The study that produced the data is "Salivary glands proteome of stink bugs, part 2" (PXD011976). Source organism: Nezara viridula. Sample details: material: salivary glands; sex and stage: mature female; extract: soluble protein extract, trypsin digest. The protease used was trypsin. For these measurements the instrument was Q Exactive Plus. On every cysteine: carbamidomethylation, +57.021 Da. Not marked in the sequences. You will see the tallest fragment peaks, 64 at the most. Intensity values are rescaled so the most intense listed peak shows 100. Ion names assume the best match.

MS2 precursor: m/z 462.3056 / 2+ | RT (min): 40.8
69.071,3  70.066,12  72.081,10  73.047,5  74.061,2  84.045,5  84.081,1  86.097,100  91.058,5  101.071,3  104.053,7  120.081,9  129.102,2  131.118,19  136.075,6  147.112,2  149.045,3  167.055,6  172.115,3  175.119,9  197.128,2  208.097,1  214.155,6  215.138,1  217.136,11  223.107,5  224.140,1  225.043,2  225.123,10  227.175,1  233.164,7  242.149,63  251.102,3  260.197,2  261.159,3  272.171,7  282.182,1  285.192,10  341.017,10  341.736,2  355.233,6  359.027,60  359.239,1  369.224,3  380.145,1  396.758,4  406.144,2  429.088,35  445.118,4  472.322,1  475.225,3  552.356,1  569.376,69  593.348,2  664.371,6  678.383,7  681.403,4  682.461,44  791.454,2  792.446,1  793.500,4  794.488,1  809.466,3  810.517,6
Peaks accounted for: 70.07 is P immonium | 84.05 is Q-NH3 immonium | 86.10 is L/I immonium | 101.07 is Q immonium | 175.12 is y1 | 214.16 is a2 | 224.14 is b2-H2O | 225.12 is b2-NH3 | 242.15 is b2 | 282.18 is internal-PLA | 285.19 is y5++ | 341.74 is y6++ | 355.23 is b3 | 359.24 is y3 | 472.32 is y4 | 569.38 is y5 | 682.46 is y6 | 810.52 is y7
Sequence: IQLPLALR
Estimated confidence: 99%
Formula: C43H78N12O10
Error: +0.3 ppm
Backbone bonds with an ion: 6 of 7
Taxon: Nezara viridula